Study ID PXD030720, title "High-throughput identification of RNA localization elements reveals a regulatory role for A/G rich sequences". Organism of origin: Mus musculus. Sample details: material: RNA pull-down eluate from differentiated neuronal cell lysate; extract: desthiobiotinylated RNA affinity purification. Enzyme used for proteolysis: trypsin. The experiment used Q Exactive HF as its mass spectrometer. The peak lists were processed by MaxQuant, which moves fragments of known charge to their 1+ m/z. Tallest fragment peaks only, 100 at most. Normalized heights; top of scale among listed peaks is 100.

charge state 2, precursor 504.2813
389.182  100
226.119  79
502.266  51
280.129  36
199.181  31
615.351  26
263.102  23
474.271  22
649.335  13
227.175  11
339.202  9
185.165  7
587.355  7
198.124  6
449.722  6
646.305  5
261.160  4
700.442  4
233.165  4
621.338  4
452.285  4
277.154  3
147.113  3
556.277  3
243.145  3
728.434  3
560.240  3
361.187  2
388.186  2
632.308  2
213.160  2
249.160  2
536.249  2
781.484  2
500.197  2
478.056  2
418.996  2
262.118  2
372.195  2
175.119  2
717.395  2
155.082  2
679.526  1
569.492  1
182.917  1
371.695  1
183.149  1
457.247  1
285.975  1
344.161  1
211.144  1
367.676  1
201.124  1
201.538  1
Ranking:
* ILPQYIFN | probable, 90%
Modified residues: none; Chemical formula: C50H74N10O12; Calculated mass: 1006.5488 Da; Precursor error: -0.7 ppm; Explained intensity: 63%; Bond coverage: 4 of 7; From protein: Eukaryotic translation initiation factor 5B (Eif5b, Q05D44); Location: 1092-1099; Cleavage: one end was not made by the enzyme; Order not shown by the fragments: P3-Q4, F7-N8
Matched peaks: 280.129 is y2, 556.277 is y4, 227.175 is b2, 452.285 is b4, 615.351 is b5, 728.434 is b6, 262.118 is y2-H2O, 263.102 is y2-NH3, 199.181 is a2, 587.355 is a5, 700.442 is a6, 339.202 is int. LPQ, 389.182 is int. PQY, 502.266 is int. LPQY, 649.335 is int. PQYIF